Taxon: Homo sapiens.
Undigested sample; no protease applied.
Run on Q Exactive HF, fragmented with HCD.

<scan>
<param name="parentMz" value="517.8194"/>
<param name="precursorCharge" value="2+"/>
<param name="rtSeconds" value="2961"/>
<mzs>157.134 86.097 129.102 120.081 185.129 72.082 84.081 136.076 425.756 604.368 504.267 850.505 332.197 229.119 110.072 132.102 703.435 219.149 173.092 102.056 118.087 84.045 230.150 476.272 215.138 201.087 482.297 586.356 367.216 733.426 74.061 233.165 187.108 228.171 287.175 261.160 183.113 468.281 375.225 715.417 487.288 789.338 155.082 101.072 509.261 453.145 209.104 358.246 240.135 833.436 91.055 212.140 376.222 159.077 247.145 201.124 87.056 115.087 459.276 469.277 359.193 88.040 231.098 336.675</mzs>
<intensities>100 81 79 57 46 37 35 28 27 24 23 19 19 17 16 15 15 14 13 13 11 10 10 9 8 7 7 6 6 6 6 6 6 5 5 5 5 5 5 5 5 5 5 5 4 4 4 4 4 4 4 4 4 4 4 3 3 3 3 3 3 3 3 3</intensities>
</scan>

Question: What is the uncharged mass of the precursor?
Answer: The calculation (m/z − 1.00728) × 2 returns 1033.624 Da.

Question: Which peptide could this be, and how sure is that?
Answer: ALFVKTKEV
Match confidence: almost certain

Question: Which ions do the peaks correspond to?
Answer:
118.087  y1
375.225  y3
476.272  y4
604.368  y5
703.435  y6
850.505  y7
425.756  y7++
482.297  y8++
185.129  b2
332.197  b3
459.276  b8++
229.119  y2-H2O
586.356  y5-H2O
157.134  a2
212.140  internal KT-H2O
219.149  internal FV-CO
228.171  internal VK
230.150  internal KT
233.165  internal LF-CO
247.145  internal FV
261.160  internal LF
358.246  internal KTK
359.193  internal TKE
487.288  internal KTKE
72.082  V immonium
74.061  T immonium
84.045  E-H2O immonium
84.081  K-NH3 immonium
86.097  L/I immonium
102.056  E immonium
120.081  F immonium

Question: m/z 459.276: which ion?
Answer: The signal at m/z 459.276 is annotated b8++: the first 8 residues (ALFVKTKE), charge 2+.